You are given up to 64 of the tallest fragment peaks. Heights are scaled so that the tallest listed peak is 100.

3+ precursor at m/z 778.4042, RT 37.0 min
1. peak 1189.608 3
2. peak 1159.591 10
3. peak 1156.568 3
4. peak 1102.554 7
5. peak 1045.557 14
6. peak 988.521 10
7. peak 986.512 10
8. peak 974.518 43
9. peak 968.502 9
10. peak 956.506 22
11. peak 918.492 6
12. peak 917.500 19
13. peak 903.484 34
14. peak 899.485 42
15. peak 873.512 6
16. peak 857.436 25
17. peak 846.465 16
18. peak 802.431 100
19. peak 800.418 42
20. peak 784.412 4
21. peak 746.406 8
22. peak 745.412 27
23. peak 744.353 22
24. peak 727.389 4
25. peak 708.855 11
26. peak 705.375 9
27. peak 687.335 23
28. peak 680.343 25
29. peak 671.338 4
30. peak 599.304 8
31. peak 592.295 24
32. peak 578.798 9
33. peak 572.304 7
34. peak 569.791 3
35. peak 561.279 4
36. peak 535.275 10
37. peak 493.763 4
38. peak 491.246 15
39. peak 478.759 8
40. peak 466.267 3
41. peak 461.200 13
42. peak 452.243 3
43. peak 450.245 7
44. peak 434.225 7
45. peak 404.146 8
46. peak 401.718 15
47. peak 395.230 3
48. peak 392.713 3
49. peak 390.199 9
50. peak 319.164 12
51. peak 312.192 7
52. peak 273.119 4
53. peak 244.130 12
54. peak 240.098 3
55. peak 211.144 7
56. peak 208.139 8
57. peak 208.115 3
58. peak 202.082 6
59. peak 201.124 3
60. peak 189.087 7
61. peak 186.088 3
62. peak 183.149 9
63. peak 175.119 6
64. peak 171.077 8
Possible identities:
1. KADGSLDIVSTSNAATPLTTAD(cam)K | 75%
2. none of these | 25%
Observed mass: 2332.191 Da
Ions assigned:
319.164,y2
390.199,y3
491.246,y4
592.295,y5
705.375,y6
802.431,y7
401.718,y7²⁺
903.484,y8
452.243,y8²⁺
974.518,y9
1045.557,y10
1159.591,y11
572.304,b6
687.335,b7
800.418,b8
899.485,b9
450.245,b9²⁺
986.512,b10
493.763,b10²⁺
680.343,b14²⁺
784.412,y7-H2O
392.713,y7-H2O²⁺
956.506,y9-H2O
478.759,y9-H2O²⁺
708.855,y14-H2O²⁺
968.502,b10-H2O
535.275,b11-H2O²⁺
578.798,b12-H2O²⁺
671.338,b14-H2O²⁺
171.077,ST-H2O internal
183.149,PL-CO internal
186.088,NA internal
189.087,ST internal
201.124,SL internal
202.082,SN internal
211.144,PL internal
244.130,AAT internal
273.119,SNA internal
312.192,TPL internal

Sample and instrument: The sample derives from Burkholderia sp. H5.7(2011). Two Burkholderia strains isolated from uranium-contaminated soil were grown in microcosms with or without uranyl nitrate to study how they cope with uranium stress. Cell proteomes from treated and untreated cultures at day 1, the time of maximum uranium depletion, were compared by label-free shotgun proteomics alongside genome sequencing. Conditions of this sample: strain: SRS-46; genome: SAMN08567954; material: cells; treatment: uranyl nitrate; dose: 1000 µM uranium; time: 1 day; medium: 4 M medium with 0.04% yeast extract. Proteins were subjected to digestion with trypsin. The measurements were made on Q Exactive.